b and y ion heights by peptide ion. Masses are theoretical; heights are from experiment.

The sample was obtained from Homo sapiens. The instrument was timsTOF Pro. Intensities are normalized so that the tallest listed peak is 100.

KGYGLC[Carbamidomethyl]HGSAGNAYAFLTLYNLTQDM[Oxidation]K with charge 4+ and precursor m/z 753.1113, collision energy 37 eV
269.121   47% [y4^2+]
294.148   64% [y2]
349.187   47% [b3]
409.175   53% [y3]
519.293   32% [b5]
537.234   20% [y4]
544.751   75% [b11^2+]
571.282   17% [y9^2+]
601.772   25% [b12^2+]
621.805   24% [y10^2+]
637.291   66% [b13^2+]
638.281   39% [y5]
679.323   23% [b6]
718.822   81% [b14^2+]
751.365   59% [y6]
754.341   100% [b15^2+]
816.382   39% [b7]
827.875   7% [b16^2+]
865.408   49% [y7]
873.404   7% [b8]
884.417   43% [b17^2+]
934.941   41% [b18^2+]
1028.472   18% [y8]
1031.473   26% [b10]
1088.494   16% [b11]
1242.604   16% [y10]
1273.574   15% [b13]
1436.638   7% [b14]
1502.756   15% [y12]

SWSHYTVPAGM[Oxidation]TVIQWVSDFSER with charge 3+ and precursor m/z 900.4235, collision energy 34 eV
304.162   14% [y2]
361.151   15% [b3]
391.194   19% [y3]
420.198   10% [y7^2+]
479.725   22% [b8^2+]
498.210   12% [b4]
513.238   16% [y8^2+]
538.262   16% [y4]
543.754   16% [b10^2+]
577.267   45% [y9^2+]
617.271   18% [b11^2+]
633.809   19% [y10^2+]
653.289   46% [y5]
661.273   13% [b5]
667.795   44% [b12^2+]
683.344   15% [y11^2+]
717.330   37% [b13^2+]
733.867   24% [y12^2+]
740.321   100% [y6]
762.321   15% [b6]
773.872   31% [b14^2+]
807.385   13% [y13^2+]
837.901   52% [b15^2+]
839.389   83% [y7]
861.389   40% [b7]
919.941   24% [y16^2+]
930.941   22% [b16^2+]
958.442   2% [b8]
969.475   11% [y17^2+]
980.475   24% [b17^2+]
1023.991   10% [b18^2+]
1025.469   39% [y8]
1029.479   17% [b9]
1081.504   7% [b19^2+]
1086.500   15% [b10]
1101.530   14% [y19^2+]
1153.527   35% [y9]
1155.038   8% [b20^2+]
1198.554   5% [b21^2+]
1213.576   8% [y21^2+]
1233.536   11% [b11]
1263.076   14% [b22^2+]
1266.611   22% [y10]
1334.583   12% [b12]
1365.680   13% [y11]
1433.652   9% [b13]
1466.727   7% [y12]
1546.736   4% [b14]
1674.794   2% [b15]

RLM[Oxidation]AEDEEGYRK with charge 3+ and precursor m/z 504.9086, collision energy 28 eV
262.153   27% [y4^2+]
270.192   20% [b2]
303.214   10% [y2]
326.674   15% [y5^2+]
391.196   12% [y6^2+]
417.228   58% [b3]
431.192   10% [b7^2+]
448.709   21% [y7^2+]
466.277   32% [y3]
488.265   59% [b4]
513.230   11% [y8^2+]
523.299   100% [y4]
524.224   16% [b9^2+]
548.749   32% [y9^2+]
617.308   12% [b5]
652.341   92% [y5]
732.334   46% [b6]
781.384   45% [y6]
861.377   30% [b7]
896.411   36% [y7]
990.420   13% [b8]
1025.453   9% [y8]
1047.441   6% [b9]

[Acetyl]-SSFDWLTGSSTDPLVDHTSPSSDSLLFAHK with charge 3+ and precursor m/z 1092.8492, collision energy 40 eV
355.209   40% [y3]
479.177   71% [b4]
502.277   10% [y4]
601.314   50% [y11^2+]
644.830   59% [y12^2+]
665.257   100% [b5]
778.341   65% [b6]
815.477   46% [y7]
879.388   52% [b7]
976.000   50% [y18^2+]
1023.442   42% [b9]
1033.513   64% [y19^2+]
1084.037   57% [y20^2+]
1127.553   22% [y21^2+]
1171.069   48% [y22^2+]
1199.580   92% [y23^2+]
1250.104   40% [y24^2+]
1306.646   62% [y25^2+]
1457.199   43% [y27^2+]
1530.733   39% [y28^2+]